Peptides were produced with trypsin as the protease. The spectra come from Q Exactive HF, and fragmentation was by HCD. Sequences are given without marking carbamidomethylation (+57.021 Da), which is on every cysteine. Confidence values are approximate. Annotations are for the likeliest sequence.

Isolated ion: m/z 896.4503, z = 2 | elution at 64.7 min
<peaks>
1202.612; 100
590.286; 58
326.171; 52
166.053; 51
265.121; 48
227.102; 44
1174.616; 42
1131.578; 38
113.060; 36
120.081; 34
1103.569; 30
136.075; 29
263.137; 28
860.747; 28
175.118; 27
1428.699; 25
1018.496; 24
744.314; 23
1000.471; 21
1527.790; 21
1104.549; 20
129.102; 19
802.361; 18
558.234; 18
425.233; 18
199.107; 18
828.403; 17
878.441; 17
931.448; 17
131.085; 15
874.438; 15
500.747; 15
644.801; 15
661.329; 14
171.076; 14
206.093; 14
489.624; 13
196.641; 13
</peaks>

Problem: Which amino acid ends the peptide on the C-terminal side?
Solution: M, that is, methionine.

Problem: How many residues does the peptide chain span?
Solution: 16 amino acid residues.

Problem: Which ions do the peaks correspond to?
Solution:
1202.612: b11
590.286: y5
326.171: internal PEV
166.053: y1
265.121: y2
227.102: internal PE
1174.616: a11
1131.578: b10
120.081: imm. F
1103.569: y10-H2O
1428.699: b13
1018.496: b9
1000.471: b9-H2O
1527.790: b14
558.234: b5
199.107: internal PE-CO
931.448: b8
500.747: b9-H2O++
661.329: y6

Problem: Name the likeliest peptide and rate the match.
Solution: RGNDDLLFSIAPEVVM(+15.99), 99%

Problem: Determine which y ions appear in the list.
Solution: y1, y2, y5 and y6.

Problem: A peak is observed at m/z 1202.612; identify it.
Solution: That peak, m/z 1202.612, is b11: the first 11 residues (RGNDDLLFSIA), charge 1+.

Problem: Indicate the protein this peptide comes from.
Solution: Serine protease HTRA3 (HTRA3, P83110), residues 438 to 453.

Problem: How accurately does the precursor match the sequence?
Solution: Calculated m/z: 896.4509; error: -0.7 ppm.